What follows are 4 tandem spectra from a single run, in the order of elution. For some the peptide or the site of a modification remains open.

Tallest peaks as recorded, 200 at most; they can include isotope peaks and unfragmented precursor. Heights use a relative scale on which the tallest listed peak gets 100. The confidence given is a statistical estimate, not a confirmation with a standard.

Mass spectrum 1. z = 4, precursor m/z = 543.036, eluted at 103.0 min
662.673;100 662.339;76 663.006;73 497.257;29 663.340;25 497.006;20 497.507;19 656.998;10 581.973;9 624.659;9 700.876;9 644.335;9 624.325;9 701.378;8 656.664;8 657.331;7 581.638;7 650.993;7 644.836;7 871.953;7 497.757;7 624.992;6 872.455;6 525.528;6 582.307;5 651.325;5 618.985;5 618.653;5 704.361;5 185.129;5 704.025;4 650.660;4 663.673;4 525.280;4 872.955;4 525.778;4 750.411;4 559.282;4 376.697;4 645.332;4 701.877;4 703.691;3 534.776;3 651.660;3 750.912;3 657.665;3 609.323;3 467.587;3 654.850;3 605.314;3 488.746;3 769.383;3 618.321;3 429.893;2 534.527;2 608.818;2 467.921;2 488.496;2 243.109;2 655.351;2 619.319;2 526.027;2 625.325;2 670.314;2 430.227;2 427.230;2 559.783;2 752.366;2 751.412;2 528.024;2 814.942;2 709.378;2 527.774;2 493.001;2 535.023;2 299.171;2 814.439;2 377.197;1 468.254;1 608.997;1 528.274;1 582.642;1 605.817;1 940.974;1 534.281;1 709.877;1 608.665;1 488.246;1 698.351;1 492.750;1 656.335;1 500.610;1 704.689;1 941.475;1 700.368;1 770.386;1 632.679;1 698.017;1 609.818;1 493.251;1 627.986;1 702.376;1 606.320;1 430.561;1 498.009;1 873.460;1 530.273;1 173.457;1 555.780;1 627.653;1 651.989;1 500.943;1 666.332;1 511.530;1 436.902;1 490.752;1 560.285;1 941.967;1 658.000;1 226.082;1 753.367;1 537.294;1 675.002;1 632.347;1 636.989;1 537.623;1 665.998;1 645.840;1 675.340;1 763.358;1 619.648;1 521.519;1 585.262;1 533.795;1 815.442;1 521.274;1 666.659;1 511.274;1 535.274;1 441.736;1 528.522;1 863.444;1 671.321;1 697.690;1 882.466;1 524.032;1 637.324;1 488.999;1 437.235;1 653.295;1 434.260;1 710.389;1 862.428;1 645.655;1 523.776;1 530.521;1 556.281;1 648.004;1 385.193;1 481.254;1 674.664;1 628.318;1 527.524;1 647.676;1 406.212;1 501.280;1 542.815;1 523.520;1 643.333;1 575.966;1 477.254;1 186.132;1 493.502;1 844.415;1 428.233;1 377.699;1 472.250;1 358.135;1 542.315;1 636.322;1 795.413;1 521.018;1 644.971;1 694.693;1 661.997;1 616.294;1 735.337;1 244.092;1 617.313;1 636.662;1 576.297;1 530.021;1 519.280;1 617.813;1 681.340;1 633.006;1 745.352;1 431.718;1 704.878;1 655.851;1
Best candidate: ALNQDQVIAVHIDNGFMRK (99%)
Molecular formula: C94H153N29O28S; Cleavages seen: 12 of 18; Source protein: GMP synthase [glutamine-hydrolyzing] (Gmps, Q3THK7); Organism: Mus musculus
Interpreted peaks: y17³⁺ M+1 = 662.673, y17³⁺ = 662.339, y17³⁺ M+2 = 663.006, y17⁴⁺ M+1 = 497.257, y17³⁺ M+3 = 663.340, y17⁴⁺ = 497.006, y17⁴⁺ M+2 = 497.507, y15³⁺ M+1 = 581.973, y16³⁺ M+1 = 624.659, y12²⁺ = 700.876, y11²⁺ = 644.335, y16³⁺ = 624.325, y12²⁺ M+1 = 701.378, y15³⁺ = 581.638, y11²⁺ M+1 = 644.836, y15²⁺ = 871.953, y17⁴⁺ M+3 = 497.757, y16³⁺ M+2 = 624.992, y15²⁺ M+1 = 872.455, y18⁴⁺ M+1 = 525.528, y15³⁺ M+2 = 582.307, b2 = 185.129, y18⁴⁺ = 525.280, y15²⁺ M+2 = 872.955, y18⁴⁺ M+2 = 525.778, y13²⁺ = 750.411, y9²⁺ = 559.282, y6²⁺ = 376.697, y11²⁺ M+2 = 645.332, y12²⁺ M+2 = 701.877, y13²⁺ M+1 = 750.912, y10²⁺ M+1 = 609.323, y12³⁺ = 467.587, b7 = 769.383, y11³⁺ = 429.893, y10²⁺ = 608.818, y12³⁺ M+1 = 467.921, internal-NQ = 243.109, y18⁴⁺ M+3 = 526.027, y16³⁺ M+3 = 625.325, b6 = 670.314, y11³⁺ M+1 = 430.227, b4 = 427.230, y9²⁺ M+1 = 559.783, y13²⁺ M+2 = 751.412, y14²⁺ M+1 = 814.942, b13²⁺ = 709.378, b3 = 299.171, y14²⁺ = 814.439, y6²⁺ M+1 = 377.197, y12³⁺ M+2 = 468.254, y15³⁺ M+3 = 582.642, b13²⁺ M+1 = 709.877, y13³⁺ = 500.610, b13-H2O²⁺ = 700.368, b7 M+1 = 770.386, y12²⁺ M+3 = 702.376, y11³⁺ M+2 = 430.561, y15²⁺ M+3 = 873.460, y13³⁺ M+1 = 500.943, y8²⁺ = 490.752, y9²⁺ M+2 = 560.285, y14²⁺ M+2 = 815.442, y15-NH3²⁺ = 863.444, b6 M+1 = 671.321, b8 = 882.466, b6-NH3 = 653.295, y10³⁺ = 406.212, y13³⁺ M+2 = 501.280, b2 M+1 = 186.132, b4 M+1 = 428.233, y6²⁺ M+2 = 377.699, internal-NQD = 358.135, internal-QD = 244.092

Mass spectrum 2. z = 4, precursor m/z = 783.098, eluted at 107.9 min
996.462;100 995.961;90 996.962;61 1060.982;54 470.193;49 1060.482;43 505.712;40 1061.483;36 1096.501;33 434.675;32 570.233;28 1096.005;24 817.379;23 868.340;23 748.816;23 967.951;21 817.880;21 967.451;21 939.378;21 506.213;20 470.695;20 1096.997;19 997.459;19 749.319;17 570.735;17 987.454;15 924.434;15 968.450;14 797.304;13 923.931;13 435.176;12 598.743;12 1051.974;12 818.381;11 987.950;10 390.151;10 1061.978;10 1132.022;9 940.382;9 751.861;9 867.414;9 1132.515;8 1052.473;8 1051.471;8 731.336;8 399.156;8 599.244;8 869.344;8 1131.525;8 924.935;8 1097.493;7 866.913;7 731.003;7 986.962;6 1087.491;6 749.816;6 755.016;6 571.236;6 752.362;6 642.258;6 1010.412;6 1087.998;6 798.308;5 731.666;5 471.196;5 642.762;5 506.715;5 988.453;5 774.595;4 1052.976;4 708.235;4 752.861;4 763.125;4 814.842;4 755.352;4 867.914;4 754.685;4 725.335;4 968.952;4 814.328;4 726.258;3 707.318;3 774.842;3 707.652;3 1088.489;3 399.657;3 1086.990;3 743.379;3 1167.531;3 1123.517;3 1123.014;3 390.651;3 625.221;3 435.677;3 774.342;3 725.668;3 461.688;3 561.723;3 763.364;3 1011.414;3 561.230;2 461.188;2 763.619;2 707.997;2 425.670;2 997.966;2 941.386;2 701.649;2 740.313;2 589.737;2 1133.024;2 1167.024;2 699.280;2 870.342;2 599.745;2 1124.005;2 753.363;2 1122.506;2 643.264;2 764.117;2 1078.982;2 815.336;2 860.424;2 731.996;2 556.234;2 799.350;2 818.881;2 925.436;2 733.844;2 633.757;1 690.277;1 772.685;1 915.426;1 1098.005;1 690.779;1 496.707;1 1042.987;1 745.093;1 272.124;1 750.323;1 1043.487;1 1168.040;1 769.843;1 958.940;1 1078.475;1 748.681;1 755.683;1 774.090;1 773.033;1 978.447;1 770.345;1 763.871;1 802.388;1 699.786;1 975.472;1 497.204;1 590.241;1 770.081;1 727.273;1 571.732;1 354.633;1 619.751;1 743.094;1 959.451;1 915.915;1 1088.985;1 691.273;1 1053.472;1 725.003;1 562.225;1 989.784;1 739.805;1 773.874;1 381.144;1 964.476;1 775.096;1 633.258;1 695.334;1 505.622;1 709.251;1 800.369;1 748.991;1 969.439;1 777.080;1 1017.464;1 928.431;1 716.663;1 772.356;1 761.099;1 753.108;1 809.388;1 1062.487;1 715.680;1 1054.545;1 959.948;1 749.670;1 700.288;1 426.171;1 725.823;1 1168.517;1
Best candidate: HDNEETAAAAEGSNVMSTEEATFDRGYVK (90%)
Molecular formula: C129H197N37O52S; Cleavages seen: 11 of 28; Source protein: Syndetin (Vps50, Q8CI71); Organism: Mus musculus
Interpreted peaks: y18²⁺ M+1 = 996.462, y18²⁺ = 995.961, y18²⁺ M+2 = 996.962, y19²⁺ M+1 = 1060.982, b9²⁺ = 470.193, y19²⁺ = 1060.482, b10²⁺ = 505.712, y19²⁺ M+2 = 1061.483, y20²⁺ M+1 = 1096.501, b8²⁺ = 434.675, b11²⁺ = 570.233, y20²⁺ = 1096.005, y14²⁺ = 817.379, b8 = 868.340, b15²⁺ = 748.816, y17²⁺ M+1 = 967.951, y14²⁺ M+1 = 817.880, y17²⁺ = 967.451, b9 = 939.378, b10²⁺ M+1 = 506.213, b9²⁺ M+1 = 470.695, y20²⁺ M+2 = 1096.997, y18²⁺ M+3 = 997.459, b15²⁺ M+1 = 749.319, b11²⁺ M+1 = 570.735, y18-NH3²⁺ = 987.454, y16²⁺ M+1 = 924.434, y17²⁺ M+2 = 968.450, b7 = 797.304, y16²⁺ = 923.931, b8²⁺ M+1 = 435.176, b12²⁺ = 598.743, y19-NH3²⁺ = 1051.974, y14²⁺ M+2 = 818.381, y18-NH3²⁺ M+1 = 987.950, b7-H2O²⁺ = 390.151, y19²⁺ M+3 = 1061.978, y21²⁺ M+1 = 1132.022, b9 M+1 = 940.382, y13²⁺ = 751.861, y15²⁺ M+1 = 867.414, y21²⁺ M+2 = 1132.515, y19-NH3²⁺ M+1 = 1052.473, y19-H2O²⁺ = 1051.471, y20³⁺ M+1 = 731.336, b7²⁺ = 399.156, b12²⁺ M+1 = 599.244, b8 M+1 = 869.344, y21²⁺ = 1131.525, y16²⁺ M+2 = 924.935, y20²⁺ M+3 = 1097.493, y15²⁺ = 866.913, y20³⁺ = 731.003, y18-H2O²⁺ = 986.962, y20-NH3²⁺ = 1087.491, b15²⁺ M+2 = 749.816, y21³⁺ M+1 = 755.016, b11²⁺ M+2 = 571.236, y13²⁺ M+1 = 752.362, b13²⁺ = 642.258, b10 = 1010.412, y20-NH3²⁺ M+1 = 1087.998, b7 M+1 = 798.308, y20³⁺ M+2 = 731.666, b9²⁺ M+2 = 471.196, b13²⁺ M+1 = 642.762, b10²⁺ M+2 = 506.715, y18-NH3²⁺ M+2 = 988.453, y19-NH3²⁺ M+2 = 1052.976, y13²⁺ M+2 = 752.861, y21³⁺ M+2 = 755.352, y15²⁺ M+2 = 867.914, y21³⁺ = 754.685, y17²⁺ M+3 = 968.952, b16²⁺ = 814.328, y19³⁺ = 707.318, y19³⁺ M+1 = 707.652, b7²⁺ M+1 = 399.657, y20-H2O²⁺ = 1086.990, y21-NH3²⁺ M+1 = 1123.517, y21-NH3²⁺ = 1123.014, b7-H2O²⁺ M+1 = 390.651, b5 = 625.221, b8²⁺ M+2 = 435.677, b9-H2O²⁺ M+1 = 461.688, b11-NH3²⁺ = 561.723, b10 M+1 = 1011.414, b11-H2O²⁺ = 561.230, b9-H2O²⁺ = 461.188, b8-H2O²⁺ = 425.670, b9 M+2 = 941.386, b12-H2O²⁺ = 589.737, y21²⁺ M+3 = 1133.024, b14²⁺ = 699.280, b8 M+2 = 870.342, b12²⁺ M+2 = 599.745, y13²⁺ M+3 = 753.363, y21-H2O²⁺ = 1122.506, b13²⁺ M+2 = 643.264, y20³⁺ M+3 = 731.996, y14²⁺ M+3 = 818.881, y16²⁺ M+3 = 925.436, b13-H2O²⁺ M+1 = 633.757, b14-H2O²⁺ = 690.277, y16-NH3²⁺ = 915.426, b14-H2O²⁺ M+1 = 690.779, b10-H2O²⁺ = 496.707, internal-AAE = 272.124, b15²⁺ M+3 = 750.323, y17-NH3²⁺ = 958.940, y21³⁺ M+3 = 755.683, b14²⁺ M+1 = 699.786, b10-H2O²⁺ M+1 = 497.204, b12-H2O²⁺ M+1 = 590.241, b11²⁺ M+3 = 571.732, b6-H2O²⁺ = 354.633, y19-NH3²⁺ M+3 = 1053.472, b11-NH3²⁺ M+1 = 562.225, b15-H2O²⁺ = 739.805, b13-H2O²⁺ = 633.258, b14²⁺ M+2 = 700.288, b8-H2O²⁺ M+1 = 426.171

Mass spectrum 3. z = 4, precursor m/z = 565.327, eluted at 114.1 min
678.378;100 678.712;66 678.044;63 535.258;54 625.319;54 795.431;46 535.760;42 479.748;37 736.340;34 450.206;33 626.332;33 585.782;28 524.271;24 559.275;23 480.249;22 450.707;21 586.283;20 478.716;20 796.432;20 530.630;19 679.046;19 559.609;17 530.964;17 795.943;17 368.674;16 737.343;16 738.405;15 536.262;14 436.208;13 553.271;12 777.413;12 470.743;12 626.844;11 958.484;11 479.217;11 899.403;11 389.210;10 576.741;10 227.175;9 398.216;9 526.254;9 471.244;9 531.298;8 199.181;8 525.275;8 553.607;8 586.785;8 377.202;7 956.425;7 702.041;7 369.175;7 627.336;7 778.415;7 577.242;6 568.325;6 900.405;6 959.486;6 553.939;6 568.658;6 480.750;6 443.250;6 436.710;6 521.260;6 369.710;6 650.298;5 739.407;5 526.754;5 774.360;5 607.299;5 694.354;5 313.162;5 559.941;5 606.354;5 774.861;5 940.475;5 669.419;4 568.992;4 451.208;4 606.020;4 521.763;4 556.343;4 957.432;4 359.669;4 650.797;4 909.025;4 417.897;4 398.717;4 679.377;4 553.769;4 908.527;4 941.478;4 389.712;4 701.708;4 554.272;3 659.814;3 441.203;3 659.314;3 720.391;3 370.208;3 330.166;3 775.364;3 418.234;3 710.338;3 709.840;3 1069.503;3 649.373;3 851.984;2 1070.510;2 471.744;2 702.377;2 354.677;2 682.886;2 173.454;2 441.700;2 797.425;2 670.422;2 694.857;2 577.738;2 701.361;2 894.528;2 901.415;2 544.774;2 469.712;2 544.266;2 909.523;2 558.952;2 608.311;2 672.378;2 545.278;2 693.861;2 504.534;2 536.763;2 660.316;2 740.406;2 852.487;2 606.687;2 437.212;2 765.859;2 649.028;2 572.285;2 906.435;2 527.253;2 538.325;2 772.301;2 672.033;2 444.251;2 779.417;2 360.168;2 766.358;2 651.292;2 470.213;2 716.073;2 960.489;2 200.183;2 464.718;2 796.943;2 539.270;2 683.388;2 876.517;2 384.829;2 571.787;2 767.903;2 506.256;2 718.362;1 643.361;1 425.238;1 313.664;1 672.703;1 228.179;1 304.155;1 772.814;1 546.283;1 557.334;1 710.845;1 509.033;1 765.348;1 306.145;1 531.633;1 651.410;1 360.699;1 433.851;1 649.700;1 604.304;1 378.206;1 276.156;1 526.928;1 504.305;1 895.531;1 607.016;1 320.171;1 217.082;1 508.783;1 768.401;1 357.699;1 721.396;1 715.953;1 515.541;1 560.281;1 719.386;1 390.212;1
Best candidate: LISELLPQIPERNSSLHALK (90%)
Molecular formula: C101H172N28O30; Cleavages seen: 9 of 19; Source protein: Sorbin and SH3 domain-containing protein 2 (Sorbs2, Q3UTJ2); Organism: Mus musculus
Interpreted peaks: y18³⁺ M+1 = 678.378, y18³⁺ M+2 = 678.712, y18³⁺ = 678.044, y14³⁺ = 530.630, y18³⁺ M+3 = 679.046, y14³⁺ M+1 = 530.964, b14²⁺ = 795.943, b2 = 227.175, y14³⁺ M+2 = 531.298, a2 = 199.181, y15³⁺ = 568.325, y15³⁺ M+1 = 568.658, b4 = 443.250, y7-NH3²⁺ = 369.710, y16³⁺ M+1 = 606.354, b6 = 669.419, y15³⁺ M+2 = 568.992, y16³⁺ = 606.020, y16²⁺ M+1 = 909.025, y11³⁺ = 417.897, y16²⁺ = 908.527, internal-ISE = 330.166, y11³⁺ M+1 = 418.234, y15²⁺ = 851.984, y12²⁺ = 682.886, b6 M+1 = 670.422, b8 = 894.528, y16²⁺ M+2 = 909.523, y15²⁺ M+1 = 852.487, y16³⁺ M+2 = 606.687, y17³⁺ = 649.028, b5-H2O = 538.325, b4 M+1 = 444.251, a2 M+1 = 200.183, y12²⁺ M+1 = 683.388, b8-H2O = 876.517, b17³⁺ = 643.361, b4-H2O = 425.238, b2 M+1 = 228.179, y18⁴⁺ M+1 = 509.033, y14³⁺ M+3 = 531.633, b6-H2O = 651.410, b8 M+1 = 895.531, y16³⁺ M+3 = 607.016, y18⁴⁺ = 508.783, internal-PQIPER = 721.396

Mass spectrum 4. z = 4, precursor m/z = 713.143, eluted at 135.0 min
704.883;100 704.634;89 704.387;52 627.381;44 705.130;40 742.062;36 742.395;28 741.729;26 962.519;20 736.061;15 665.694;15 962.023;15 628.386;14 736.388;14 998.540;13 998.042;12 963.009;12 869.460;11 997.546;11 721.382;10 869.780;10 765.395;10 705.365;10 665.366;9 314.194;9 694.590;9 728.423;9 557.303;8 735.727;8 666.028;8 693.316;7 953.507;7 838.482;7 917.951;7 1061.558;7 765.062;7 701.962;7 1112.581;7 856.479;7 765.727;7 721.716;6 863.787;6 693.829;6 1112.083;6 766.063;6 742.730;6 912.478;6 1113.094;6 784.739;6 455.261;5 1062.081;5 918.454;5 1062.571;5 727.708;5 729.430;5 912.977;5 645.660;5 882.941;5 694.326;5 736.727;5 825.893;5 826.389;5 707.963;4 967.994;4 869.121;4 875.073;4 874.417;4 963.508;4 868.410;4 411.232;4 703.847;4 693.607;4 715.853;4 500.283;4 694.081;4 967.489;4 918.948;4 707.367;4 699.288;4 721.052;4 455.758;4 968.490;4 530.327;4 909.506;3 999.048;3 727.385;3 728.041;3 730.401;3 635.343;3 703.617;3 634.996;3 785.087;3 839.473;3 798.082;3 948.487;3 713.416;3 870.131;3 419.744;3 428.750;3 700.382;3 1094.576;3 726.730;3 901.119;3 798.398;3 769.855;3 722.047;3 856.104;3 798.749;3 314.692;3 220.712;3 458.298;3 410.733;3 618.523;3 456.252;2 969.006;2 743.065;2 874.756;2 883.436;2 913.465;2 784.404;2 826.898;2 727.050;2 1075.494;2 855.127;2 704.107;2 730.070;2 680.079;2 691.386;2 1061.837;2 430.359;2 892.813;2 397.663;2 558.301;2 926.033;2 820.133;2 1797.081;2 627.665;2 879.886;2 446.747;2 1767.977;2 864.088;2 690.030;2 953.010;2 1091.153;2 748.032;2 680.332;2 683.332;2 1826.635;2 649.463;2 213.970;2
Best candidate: LLDYLVIVGARHPSSDSVAQTPELLR (60%)
Interpreted peaks: y5 = 627.381, b21³⁺ M+1 = 742.062, b21³⁺ M+2 = 742.395, b21³⁺ = 741.729, b18²⁺ M+1 = 962.519, b18²⁺ = 962.023, y5 M+1 = 628.386, b19²⁺ M+2 = 998.540, b19²⁺ M+1 = 998.042, b19²⁺ = 997.546, b19³⁺ = 665.366, y5²⁺ = 314.194, y6 = 728.423, b18-NH3²⁺ = 953.507, y7-H2O = 838.482, b20²⁺ = 1061.558, b21²⁺ M+1 = 1112.581, y7 = 856.479, b21²⁺ = 1112.083, b21³⁺ M+3 = 742.730, b17²⁺ = 912.478, y8-H2O²⁺ = 455.261, y6 M+1 = 729.430, b17²⁺ M+1 = 912.977, y8-H2O²⁺ M+1 = 455.758, y4 = 530.327, y8-H2O = 909.506, b19²⁺ M+3 = 999.048, y7-NH3 = 839.473, y7-H2O²⁺ = 419.744, y7²⁺ = 428.750, y5²⁺ M+1 = 314.692, b18-H2O²⁺ = 953.010

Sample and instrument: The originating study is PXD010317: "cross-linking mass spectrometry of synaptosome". The sample analysed here came from Mus musculus. Cross-linking mass spectrometry with the MS-cleavable cross-linker DSSO was used to map protein-protein interactions and complex architecture in synaptosome and microsome fractions from mouse hippocampus and cerebellum. Each preparation was fractionated by strong cation exchange and the later, higher-charged fractions were analysed by LC-MS. Recorded for this sample: run type: fraction series; strain: C57BL/6; material: hippocampus; extract: synaptosome fraction; treatment: DSSO cross-linking; fraction: SCX fraction 17. Digestion was done with trypsin. For these measurements the instrument was LTQ Orbitrap Elite and fragmentation was done by CID.